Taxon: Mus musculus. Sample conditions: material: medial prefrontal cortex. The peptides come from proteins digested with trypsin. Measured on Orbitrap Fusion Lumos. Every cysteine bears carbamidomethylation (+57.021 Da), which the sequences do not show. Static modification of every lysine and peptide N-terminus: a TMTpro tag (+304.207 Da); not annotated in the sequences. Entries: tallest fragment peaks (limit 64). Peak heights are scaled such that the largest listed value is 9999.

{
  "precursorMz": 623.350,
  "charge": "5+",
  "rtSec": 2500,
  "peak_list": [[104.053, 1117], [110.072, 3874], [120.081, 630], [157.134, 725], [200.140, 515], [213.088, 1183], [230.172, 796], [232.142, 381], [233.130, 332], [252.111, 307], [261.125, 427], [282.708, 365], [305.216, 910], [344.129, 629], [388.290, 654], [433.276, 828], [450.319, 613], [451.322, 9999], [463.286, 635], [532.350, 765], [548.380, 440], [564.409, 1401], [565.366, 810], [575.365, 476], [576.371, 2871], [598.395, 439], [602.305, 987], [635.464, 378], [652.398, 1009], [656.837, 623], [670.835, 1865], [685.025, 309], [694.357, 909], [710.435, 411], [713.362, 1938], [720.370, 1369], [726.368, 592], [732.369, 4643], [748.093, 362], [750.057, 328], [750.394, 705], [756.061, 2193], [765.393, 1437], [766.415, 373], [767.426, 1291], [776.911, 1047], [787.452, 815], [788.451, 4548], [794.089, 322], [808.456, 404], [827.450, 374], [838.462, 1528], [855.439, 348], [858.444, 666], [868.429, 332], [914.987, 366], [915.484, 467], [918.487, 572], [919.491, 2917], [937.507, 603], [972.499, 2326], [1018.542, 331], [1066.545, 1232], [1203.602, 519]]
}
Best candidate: QVFEEEHHVLYLDHGGVIAAIK 99%
Modified residues: only the fixed ones
Chemical formula: C131[13C]14H224N32[15N]4O39
Bonds covered: 18 of 21
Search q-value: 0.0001
Protein match: VPS10 domain-containing receptor SorCS2 (Sorcs2, Q9EPR5)
Position in protein: 556-577
Stretches of unproven order: F3-E4, I18-A20
What each peak is: imm. H at 110.072; imm. F at 120.081; int HGG at 252.111; y2²⁺ at 282.708; cleaved tag at 305.216; b1 at 433.276; y1 at 451.322; b2 at 532.350; y2 at 564.409; b7²⁺ at 602.305; b8²⁺ at 670.835; b14³⁺ at 694.357; b15³⁺ at 713.362; b9²⁺ at 720.370; b16³⁺ at 732.369; b17³⁺ at 765.393; b10²⁺ at 776.911; b4 at 808.456; b11²⁺ at 858.444; b12²⁺ at 914.987; b12²⁺ isotope at 915.484; b5-H2O at 919.491; b5 at 937.507; b13²⁺ at 972.499; b6 at 1066.545; b7 at 1203.602
Likely co-fragmented peptide: GTIPDMIADSNK, 3+, precursor 624.01. Ions: b2 at 463.286; y2 at 565.366; b3 at 576.371; y3 at 652.398; y4 at 767.426; b5 at 788.451; y5 at 838.462